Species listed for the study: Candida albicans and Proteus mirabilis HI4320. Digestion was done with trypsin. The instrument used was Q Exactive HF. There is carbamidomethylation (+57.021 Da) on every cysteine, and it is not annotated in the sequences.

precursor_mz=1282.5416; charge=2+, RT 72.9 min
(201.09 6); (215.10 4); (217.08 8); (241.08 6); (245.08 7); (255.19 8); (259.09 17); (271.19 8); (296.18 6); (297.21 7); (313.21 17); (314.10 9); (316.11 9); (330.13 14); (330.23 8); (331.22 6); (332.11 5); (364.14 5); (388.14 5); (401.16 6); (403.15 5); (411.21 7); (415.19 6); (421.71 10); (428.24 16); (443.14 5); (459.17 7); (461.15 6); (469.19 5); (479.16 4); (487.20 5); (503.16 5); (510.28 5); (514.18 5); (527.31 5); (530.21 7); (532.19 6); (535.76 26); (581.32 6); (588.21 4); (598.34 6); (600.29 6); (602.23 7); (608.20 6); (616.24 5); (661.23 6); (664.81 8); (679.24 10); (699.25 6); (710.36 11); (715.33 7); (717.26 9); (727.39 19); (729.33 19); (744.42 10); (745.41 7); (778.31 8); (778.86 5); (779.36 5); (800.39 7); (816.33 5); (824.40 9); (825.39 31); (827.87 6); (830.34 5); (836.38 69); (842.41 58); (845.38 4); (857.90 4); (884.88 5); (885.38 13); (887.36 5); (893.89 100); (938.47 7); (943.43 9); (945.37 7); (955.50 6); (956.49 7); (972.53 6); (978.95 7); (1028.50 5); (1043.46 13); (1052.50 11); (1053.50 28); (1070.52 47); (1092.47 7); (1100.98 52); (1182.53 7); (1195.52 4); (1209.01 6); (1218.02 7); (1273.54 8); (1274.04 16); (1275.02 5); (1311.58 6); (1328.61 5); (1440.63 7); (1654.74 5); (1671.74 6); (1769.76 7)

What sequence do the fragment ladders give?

The neutral mass calculated from the precursor m/z 1282.5416 and charge 2+ is 2563.069 Da.

Reading from the C-terminal end, the y series starts at water plus a proton (19.018):
y? 364.14: +345.12 = unidentified residues
y? 479.16: +115.02 = D
y? 608.20: +129.04 = E
y? 679.24: +71.04 = A
y? 778.31: +99.07 = V
Remaining mass between the last y ion and MH+: 1785.77 = unidentified residues

b ladder (N-terminus first), start = proton (1.007):
b2 313.21: +312.20 = a gap consistent with R + R
b3 428.24: +115.03 = D
b4 527.31: +99.07 = V
b5 598.34: +71.03 = A
b6 727.39: +129.05 = E
b7 842.41: +115.02 = D
b8 955.50: +113.09 = L/I
b9 1070.52: +115.02 = D
b11 1328.61: +258.09 = a gap consistent with E + E
b? 1671.74: +343.13 = unidentified residues

Across the two ladders, b 1671.74 to the complement of y 778.31: 115.03 = D

What the steps support is [gap 312.20]DVAEDLD[gap 258.09][gap 343.13]DVAED[gap 345.12]; they leave the rest open. I and L are not distinguished.

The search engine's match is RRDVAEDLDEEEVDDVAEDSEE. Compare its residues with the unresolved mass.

RR accounts for the 312.20 gap (calc. 312.202).
EE accounts for the 258.09 gap (calc. 258.085).
EVD accounts for the 343.13 gap (calc. 343.138).
SEE accounts for the 345.12 gap (calc. 345.117).
The whole peptide comes to 2563.068 Da, against 2563.069 measured.

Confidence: 0.99
Ions assigned:
364.14 y3
479.16 y4
608.20 y5
679.24 y6
778.31 y7
313.21 b2
428.24 b3
527.31 b4
598.34 b5
727.39 b6
842.41 b7
955.50 b8
1070.52 b9
1328.61 b11
664.81 b11(2+)
729.33 b12(2+)
778.86 b13(2+)
1671.74 b14
836.38 b14(2+)
893.89 b15(2+)
943.43 b16(2+)
978.95 b17(2+)
1043.46 b18(2+)
1100.98 b19(2+)
1209.01 b21(2+)
259.09 y2-18
461.15 y4-18
661.23 y6-18
296.18 b2-17
411.21 b3-17
510.28 b4-17
581.32 b5-17
710.36 b6-17
824.40 b7-18
825.39 b7-17
938.47 b8-17
1052.50 b9-18
1053.50 b9-17
1182.53 b10-17
1311.58 b11-17
1440.63 b12-17
827.87 b14-17(2+)
1769.76 b15-17
884.88 b15-18(2+)
885.38 b15-17(2+)
1092.47 b19-17(2+)
1273.54 prec-18(2+)
1274.04 prec-17(2+)
201.09 internal AE
215.10 internal DV
217.08 internal SE
245.08 internal ED
314.10 internal EDS-18
316.11 internal AED
330.13 internal VDD
332.11 internal EDS
388.14 internal EEE
403.15 internal AEDS
415.19 internal DVAE
459.17 internal EVDD
487.20 internal LDEE
779.36 b13(2+) iso1